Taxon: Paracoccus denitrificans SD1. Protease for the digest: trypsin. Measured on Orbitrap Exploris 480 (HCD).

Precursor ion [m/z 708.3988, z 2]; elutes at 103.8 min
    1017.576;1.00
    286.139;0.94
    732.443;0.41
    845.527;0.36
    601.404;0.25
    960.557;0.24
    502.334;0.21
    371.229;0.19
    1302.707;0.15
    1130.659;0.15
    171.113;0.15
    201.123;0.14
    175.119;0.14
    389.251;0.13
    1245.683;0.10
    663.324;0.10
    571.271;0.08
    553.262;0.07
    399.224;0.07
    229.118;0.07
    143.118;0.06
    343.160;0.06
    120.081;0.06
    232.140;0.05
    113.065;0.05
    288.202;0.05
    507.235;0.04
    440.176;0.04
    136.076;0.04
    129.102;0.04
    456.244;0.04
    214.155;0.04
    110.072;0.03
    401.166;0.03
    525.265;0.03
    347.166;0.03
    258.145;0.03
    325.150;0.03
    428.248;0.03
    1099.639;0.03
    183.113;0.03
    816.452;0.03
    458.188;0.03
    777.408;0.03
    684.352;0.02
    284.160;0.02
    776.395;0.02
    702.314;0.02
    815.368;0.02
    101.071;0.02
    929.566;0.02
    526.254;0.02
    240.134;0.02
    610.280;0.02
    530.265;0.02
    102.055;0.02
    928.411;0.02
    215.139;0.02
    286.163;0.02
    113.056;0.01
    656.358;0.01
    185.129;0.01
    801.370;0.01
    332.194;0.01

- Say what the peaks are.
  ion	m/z
y9	1017.58
b3	286.14
y6	732.44
y7	845.53
y5	601.40
y8	960.56
y4	502.33
a4	371.23
y12	1302.71
y10	1130.66
b2	171.11
int DL-CO	201.12
y1	175.12
y3	389.25
y11	1245.68
b6	571.27
b6-H2O	553.26
b4	399.22
int DL	229.12
a2	143.12
int GDLG	343.16
y2	288.20
b5	456.24
int DLGD	401.17
a3	258.15
a5	428.25
b7	684.35
int LT	215.14
a7	656.36

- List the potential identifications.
  LGDLGDLMVLTLR
Chance of being right: 99%
Not ruled out: none

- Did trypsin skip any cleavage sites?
  The peptide contains none.